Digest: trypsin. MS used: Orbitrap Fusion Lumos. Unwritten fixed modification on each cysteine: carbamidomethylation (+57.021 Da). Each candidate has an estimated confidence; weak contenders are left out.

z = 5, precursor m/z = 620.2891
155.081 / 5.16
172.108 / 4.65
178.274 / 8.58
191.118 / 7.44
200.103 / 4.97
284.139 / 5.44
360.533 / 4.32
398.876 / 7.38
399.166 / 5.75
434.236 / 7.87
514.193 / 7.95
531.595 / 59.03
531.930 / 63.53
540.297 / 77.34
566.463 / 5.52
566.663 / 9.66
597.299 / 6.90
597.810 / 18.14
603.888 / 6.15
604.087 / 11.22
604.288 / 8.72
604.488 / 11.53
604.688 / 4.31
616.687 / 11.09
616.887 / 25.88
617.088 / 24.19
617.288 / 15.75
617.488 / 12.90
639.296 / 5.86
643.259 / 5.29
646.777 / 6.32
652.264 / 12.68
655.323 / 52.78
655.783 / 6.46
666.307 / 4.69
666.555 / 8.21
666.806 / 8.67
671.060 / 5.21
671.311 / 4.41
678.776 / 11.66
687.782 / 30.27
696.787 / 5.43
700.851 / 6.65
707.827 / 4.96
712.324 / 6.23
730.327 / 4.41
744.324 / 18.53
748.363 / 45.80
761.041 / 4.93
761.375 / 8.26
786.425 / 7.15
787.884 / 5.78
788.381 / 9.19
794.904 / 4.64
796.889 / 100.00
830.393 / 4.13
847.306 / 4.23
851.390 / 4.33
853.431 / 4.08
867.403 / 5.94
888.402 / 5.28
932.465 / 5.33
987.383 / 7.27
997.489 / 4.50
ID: QAAFQM(ox)QM(ox)HESALPWDDHRPQVTWR
Confidence: 0.90
Molecular formula: C135H197N41O40S2
Calculated mass: 3096.4083 Da
Share of listed intensity explained: 74%
Bonds covered: 10 of 24
Observed mass: 3096.409 Da
Residues whose order the peaks leave open: Q1-A2, A3-Q5, M6-E10, S11-A12, H18-R19, P20-R25
Fragment annotation: 796.889 [y12(2+)], 540.297 [y8(2+)], 531.930 [y12(3+) M+1], 531.595 [y12(3+)], 655.323 [y10(2+)], 748.363 [y11(2+)], 687.782 [b12-18(2+)], 616.887 [prec-17(5+)], 617.088 [prec-17(5+) M+1], 744.324 [b13-18(2+)], 597.810 [y9(2+)], 617.288 [prec-17(5+) M+2], 617.488 [prec-17(5+) M+3], 652.264 [b11-18(2+)], 616.687 [prec-18(5+)], 788.381 [y12-17(2+)], 514.193 [internal PWDD], 398.876 [y9(3+)], 786.425 [y6], 787.884 [y12-18(2+)], 399.166 [internal PWD], 284.139 [internal PW], 696.787 [b12(2+)], 932.465 [y15(2+)], 200.103 [b2], 172.108 [a2], 851.390 [y20(3+)], 360.533 [y8(3+)], 853.431 [y13(2+)]